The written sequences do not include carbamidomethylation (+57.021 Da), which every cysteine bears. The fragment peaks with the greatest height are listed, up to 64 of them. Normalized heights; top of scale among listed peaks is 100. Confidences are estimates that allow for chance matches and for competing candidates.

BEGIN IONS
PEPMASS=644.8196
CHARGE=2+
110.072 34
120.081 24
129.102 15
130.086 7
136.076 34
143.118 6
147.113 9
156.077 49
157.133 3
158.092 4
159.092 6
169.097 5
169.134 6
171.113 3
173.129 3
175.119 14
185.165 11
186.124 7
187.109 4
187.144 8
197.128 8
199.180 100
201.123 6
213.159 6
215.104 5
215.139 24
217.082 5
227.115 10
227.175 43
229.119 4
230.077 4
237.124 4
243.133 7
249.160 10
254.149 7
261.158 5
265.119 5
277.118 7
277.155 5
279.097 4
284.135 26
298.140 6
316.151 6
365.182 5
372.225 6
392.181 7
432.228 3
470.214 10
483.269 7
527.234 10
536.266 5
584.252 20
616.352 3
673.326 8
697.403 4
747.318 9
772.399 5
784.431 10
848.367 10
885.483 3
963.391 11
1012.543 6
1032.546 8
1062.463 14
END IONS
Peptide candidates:
1) IIVDTYGGWGAH (prob. 0.99)
Modifications: none
Calculated monoisotopic mass: 1287.6248 Da
Precursor mass error: -0.1 ppm
Share of listed intensity explained: 60%
Neutral mass: 1287.625 Da
Specificity: one end was not made by the enzyme
Order not fixed by the main ion series: none
Labelled peaks: 199.180 = a2; 156.077 = y1; 227.175 = b2; 136.076 = Imm-Y; 110.072 = Imm-H; 284.135 = y3; 584.252 = y6; 1062.463 = y10; 185.165 = IV-CO internal; 963.391 = y9; 848.367 = y8; 227.115 = y2; 470.214 = y4; 527.234 = y5; 747.318 = y7; 298.140 = VDT-H2O internal; 213.159 = IV internal; 316.151 = VDT internal; 159.092 = Imm-W; 265.119 = TY internal; 215.104 = VD internal; 217.082 = DT internal; 187.109 = VD-CO internal; 237.124 = TY-CO internal

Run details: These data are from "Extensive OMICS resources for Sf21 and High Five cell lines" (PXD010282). Species listed for the study: Spodoptera frugiperda and Trichoplusia ni. Enzyme: trypsin. Where isotope peaks gave a fragment's charge, it was converted to its singly charged m/z.